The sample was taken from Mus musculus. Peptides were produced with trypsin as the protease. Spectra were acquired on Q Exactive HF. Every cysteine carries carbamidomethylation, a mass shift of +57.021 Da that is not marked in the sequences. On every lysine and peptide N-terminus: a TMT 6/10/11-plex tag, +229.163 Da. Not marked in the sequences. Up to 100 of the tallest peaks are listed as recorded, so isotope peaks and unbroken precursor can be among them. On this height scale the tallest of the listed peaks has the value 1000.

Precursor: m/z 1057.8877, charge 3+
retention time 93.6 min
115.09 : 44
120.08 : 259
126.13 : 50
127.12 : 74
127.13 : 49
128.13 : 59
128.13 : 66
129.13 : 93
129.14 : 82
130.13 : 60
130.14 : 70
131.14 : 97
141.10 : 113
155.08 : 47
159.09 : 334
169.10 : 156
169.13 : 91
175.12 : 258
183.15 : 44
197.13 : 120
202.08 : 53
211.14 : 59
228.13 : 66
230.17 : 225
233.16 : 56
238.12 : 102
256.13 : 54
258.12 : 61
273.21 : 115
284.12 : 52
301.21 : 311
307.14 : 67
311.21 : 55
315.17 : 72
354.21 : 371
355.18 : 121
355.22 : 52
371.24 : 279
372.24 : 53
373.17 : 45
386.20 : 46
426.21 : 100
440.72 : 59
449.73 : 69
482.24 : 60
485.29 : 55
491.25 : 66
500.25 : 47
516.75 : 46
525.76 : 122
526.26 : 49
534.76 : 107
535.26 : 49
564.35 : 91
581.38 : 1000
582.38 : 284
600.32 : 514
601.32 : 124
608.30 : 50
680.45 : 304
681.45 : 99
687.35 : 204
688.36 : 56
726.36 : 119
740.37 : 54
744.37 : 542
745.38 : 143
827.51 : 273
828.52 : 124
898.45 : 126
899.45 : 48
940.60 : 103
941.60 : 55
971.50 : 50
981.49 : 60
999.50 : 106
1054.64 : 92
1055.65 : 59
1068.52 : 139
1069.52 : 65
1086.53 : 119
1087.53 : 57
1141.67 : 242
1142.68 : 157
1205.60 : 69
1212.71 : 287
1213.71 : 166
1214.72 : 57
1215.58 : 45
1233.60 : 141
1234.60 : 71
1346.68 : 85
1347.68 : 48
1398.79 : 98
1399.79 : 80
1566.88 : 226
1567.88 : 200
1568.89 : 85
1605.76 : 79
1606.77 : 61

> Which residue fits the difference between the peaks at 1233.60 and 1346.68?
Here the gap is 113.08, a match for leucine or isoleucine (L/I) with its residue mass of 113.08.

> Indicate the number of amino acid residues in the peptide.
29 residues in total.

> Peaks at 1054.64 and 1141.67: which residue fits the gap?
Taking the difference yields 87.03, in agreement with serine (S), residue mass 87.03.

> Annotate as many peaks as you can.
- 175.12: y1 +R
- 371.24: y3 +PV
- 581.38: y5 +PL
- 680.45: y6 +V
- 827.51: y7 +F
- 940.60: y8 +L
- 1054.64: y9 +N
- 1141.67: y10 +S
- 1212.71: y11 +A
- 1398.79: y12 +W
- 1566.88: y14 +PA
- 301.21: b1 +A
- 485.29: b3 +PS
- 600.32: b4 +D
- 687.35: b5 +S
- 744.37: b6 +G
- 898.45: b8 +PG
- 999.50: b9 +T
- 1086.53: b10 +S
- 1233.60: b11 +F
- 1346.68: b12 +L
- 1605.76: b15 +GSD
- 354.21: y3-NH3
- 564.35: y5-NH3
- 726.36: b6-H2O
- 981.49: b9-H2O
- 1068.52: b10-H2O
- 1215.58: b11-H2O
- 273.21: a1
- 971.50: a9
- 1205.60: a11
- 141.10: internal PA-CO
- 155.08: internal GP
- 169.10: internal PA
- 169.13: internal VP-CO
- 183.15: internal PL-CO
- 197.13: internal VP
- 202.08: internal SN
- 211.14: internal PL
- 228.13: internal NL
- 238.12: internal PGT-H2O
- 256.13: internal PGT
- 258.12: internal AW
- 284.12: internal DPA
- 315.17: internal SNL
- 355.18: internal PAW
- 373.17: internal LGSD
- 386.20: internal ASNL
- 426.21: internal PAWA
- 120.08: imm F
- 159.09: imm W
- 230.17: tag ion
- 126.13: reporter
- 127.12: reporter
- 127.13: reporter
- 128.13: reporter
- 128.13: reporter
- 129.13: reporter
- 129.14: reporter
- 130.13: reporter
- 130.14: reporter
- 131.14: reporter
- 355.22: y3-NH3 13C
- 372.24: y3 13C
- 582.38: y5 13C
- 601.32: b4 13C
- 681.45: y6 13C
- 688.36: b5 13C
- 745.38: b6 13C
- 828.52: y7 13C
- 899.45: b8 13C
- 941.60: y8 13C
- 1055.65: y9 13C
- 1069.52: b10-H2O 13C
- 1087.53: b10 13C
- 1142.68: y10 13C
- 1213.71: y11 13C
- 1214.72: y11 13C2
- 1234.60: b11 13C
- 1347.68: b12 13C
- 1399.79: y12 13C
- 1567.88: y14 13C
- 1568.89: y14 13C2
- 1606.77: b15 13C

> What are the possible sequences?
APSDSGPGTSFLGSDPAWASNLFVPLPVR
Assignment confidence: almost certain, 99%
Not ruled out: n/a